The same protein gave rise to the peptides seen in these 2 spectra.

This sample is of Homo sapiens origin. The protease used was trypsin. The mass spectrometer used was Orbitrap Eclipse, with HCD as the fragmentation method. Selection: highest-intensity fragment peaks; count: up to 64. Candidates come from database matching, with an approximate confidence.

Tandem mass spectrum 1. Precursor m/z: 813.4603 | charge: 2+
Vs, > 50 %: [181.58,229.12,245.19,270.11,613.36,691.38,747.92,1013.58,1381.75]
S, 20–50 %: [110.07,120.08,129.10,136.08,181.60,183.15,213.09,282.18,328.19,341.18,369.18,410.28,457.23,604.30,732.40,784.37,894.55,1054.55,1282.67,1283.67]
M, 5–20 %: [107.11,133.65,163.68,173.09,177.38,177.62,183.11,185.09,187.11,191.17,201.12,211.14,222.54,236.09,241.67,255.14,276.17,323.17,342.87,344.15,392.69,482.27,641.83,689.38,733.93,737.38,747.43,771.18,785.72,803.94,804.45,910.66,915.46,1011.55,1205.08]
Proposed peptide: LDVEFKPLAPDGVLL
How sure: very high, 99%
Fragment assignments: 245.19: y2, 613.36: y6, 894.55: y9, 229.12: b2, 328.19: b3, 457.23: b4, 604.30: b5, 732.40: b6, 1013.58: b9, 1282.67: b12, 641.83: b12^2+, 1381.75: b13, 691.38: b13^2+, 747.92: b14^2+, 201.12: a2, 804.45: parent-H2O^2+, 185.09: int(PD-CO), 213.09: int(PD), 270.11: int(PDG), 276.17: int(FK), 282.18: int(PLA), 344.15: int(DVE), 369.18: int(PDGV), 410.28: int(KPLA), 120.08: immonium F, 1283.67: b12 isotope

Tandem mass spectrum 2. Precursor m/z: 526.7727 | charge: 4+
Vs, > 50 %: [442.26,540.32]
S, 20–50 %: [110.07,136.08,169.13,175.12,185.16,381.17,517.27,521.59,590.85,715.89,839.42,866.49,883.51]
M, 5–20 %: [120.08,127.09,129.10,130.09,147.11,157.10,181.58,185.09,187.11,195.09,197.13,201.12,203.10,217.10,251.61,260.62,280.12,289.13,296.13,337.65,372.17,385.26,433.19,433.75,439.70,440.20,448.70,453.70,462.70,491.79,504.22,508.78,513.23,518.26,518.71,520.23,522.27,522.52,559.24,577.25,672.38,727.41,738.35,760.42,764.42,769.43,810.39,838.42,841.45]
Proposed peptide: HGTHSGPSYTPVPGSTRPIR
How sure: very high, 99%
Fragment assignments: 175.12: y1, 385.26: y3, 883.51: y8, 442.26: y8^2+, 491.79: y9^2+, 540.32: y10^2+, 590.85: y11^2+, 672.38: y12^2+, 715.89: y13^2+, 764.42: y14^2+, 195.09: b2, 296.13: b3, 433.19: b4, 217.10: b4^2+, 520.23: b5, 260.62: b5^2+, 577.25: b6, 289.13: b6^2+, 337.65: b7^2+, 381.17: b8^2+, 462.70: b9^2+, 513.23: b10^2+, 769.43: y7-NH3, 866.49: y8-NH3, 433.75: y8-NH3^2+, 251.61: b5-H2O^2+, 559.24: b6-H2O, 280.12: b6-H2O^2+, 372.17: b8-H2O^2+, 453.70: b9-H2O^2+, 504.22: b10-H2O^2+, 522.27: parent-H2O^4+, 522.52: parent-NH3^4+, 157.10: int(PS-CO), 169.13: int(PV-CO), 185.09: int(PS), 197.13: int(PV), 110.07: immonium H, 136.08: immonium Y

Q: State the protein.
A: Basement membrane-specific heparan sulfate proteoglycan core protein (HSPG2, P98160).